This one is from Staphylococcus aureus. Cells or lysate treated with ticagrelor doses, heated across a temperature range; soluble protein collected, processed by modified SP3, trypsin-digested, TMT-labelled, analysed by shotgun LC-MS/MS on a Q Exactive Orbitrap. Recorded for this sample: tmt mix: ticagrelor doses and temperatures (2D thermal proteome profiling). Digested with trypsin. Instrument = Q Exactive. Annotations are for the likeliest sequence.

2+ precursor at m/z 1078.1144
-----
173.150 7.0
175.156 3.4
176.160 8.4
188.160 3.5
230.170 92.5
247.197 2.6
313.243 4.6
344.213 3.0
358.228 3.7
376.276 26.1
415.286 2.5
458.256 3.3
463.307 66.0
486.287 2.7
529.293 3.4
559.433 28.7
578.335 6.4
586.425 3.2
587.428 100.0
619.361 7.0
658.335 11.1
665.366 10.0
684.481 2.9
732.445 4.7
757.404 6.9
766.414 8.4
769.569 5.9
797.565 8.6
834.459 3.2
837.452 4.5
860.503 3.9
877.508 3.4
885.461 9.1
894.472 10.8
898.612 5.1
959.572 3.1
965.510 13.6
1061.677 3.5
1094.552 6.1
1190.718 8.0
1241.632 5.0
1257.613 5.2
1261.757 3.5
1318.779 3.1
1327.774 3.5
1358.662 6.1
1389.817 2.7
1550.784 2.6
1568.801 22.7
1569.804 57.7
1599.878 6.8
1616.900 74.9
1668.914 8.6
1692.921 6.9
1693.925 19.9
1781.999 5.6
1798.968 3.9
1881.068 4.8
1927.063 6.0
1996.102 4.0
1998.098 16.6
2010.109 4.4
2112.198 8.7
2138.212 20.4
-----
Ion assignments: {"y1": 376.276, "y2": 463.307, "y3": 578.335, "y4": 665.366, "y5": 766.414, "y6": 837.452, "y7": 894.472, "y8": 965.510, "y9": 1094.552, "y10": 1257.613, "y11": 1358.662, "y13": 1568.801, "b1": 587.428, "b2": 684.481, "b3": 797.565, "b4": 898.612, "b5": 1061.677, "b6": 1190.718, "b7": 1261.757, "b8": 1318.779, "b9": 1389.817, "b12": 1692.921, "y13-H2O": 1550.784, "a1": 559.433, "a3": 769.569, "intact tag": 230.170}
Assignment: [+229.1629]-K[+229.1629]PITYEAGATSDSK[+229.1629] [high, 99%]
Modifications: a TMT 6/10/11-plex tag on the N-terminus, a TMT 6/10/11-plex tag on K1 and a TMT 6/10/11-plex tag on K14
Molecular formula: C87[13C]12H162N19[15N]3O30
Theoretical neutral mass: 2154.2141 Da
Intensity explained: 56%
Bonds covered: 13 of 13
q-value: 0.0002
Order not fixed by the main ion series: none